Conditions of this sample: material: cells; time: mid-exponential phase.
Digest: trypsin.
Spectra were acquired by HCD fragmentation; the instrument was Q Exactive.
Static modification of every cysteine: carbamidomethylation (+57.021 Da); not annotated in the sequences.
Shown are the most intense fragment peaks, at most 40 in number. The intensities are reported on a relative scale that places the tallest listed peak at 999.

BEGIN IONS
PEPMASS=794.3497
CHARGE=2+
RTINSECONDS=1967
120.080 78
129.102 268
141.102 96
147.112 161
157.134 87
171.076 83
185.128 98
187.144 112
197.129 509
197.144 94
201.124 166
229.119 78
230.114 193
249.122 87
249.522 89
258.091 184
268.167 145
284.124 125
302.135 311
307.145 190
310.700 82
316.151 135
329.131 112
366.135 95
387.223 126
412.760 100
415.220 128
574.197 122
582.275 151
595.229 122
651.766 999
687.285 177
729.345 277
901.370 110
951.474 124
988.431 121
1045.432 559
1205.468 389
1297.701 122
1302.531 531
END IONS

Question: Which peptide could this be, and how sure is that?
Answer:
- LTAPCGSGDFFQCK (near certain)

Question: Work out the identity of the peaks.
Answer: 120.080 = imm. F; 129.102 = y1-H2O; 147.112 = y1; 187.144 = a2; 197.129 = b2-H2O; 258.091 = int PC; 268.167 = b3-H2O; 307.145 = y2; 574.197 = int PCGSGD; 582.275 = y4; 651.766 = y11^2; 687.285 = y12^2; 729.345 = y5; 901.370 = y7; 988.431 = y8; 1045.432 = y9; 1205.468 = y10; 1302.531 = y11

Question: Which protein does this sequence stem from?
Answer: Deacetylase sirtuin-type domain-containing protein (ANACAC_00384, B0MA11, Anaerostipes caccae), residues 114 to 127.

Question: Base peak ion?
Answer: At m/z 651.766 the ion is y11^2, which denotes the last 11 residues (PCGSGDFFQCK), charge 2+.

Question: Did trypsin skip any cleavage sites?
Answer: Missed sites: 0.

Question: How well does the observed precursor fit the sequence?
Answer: Computed m/z 794.3502, giving -0.6 ppm error.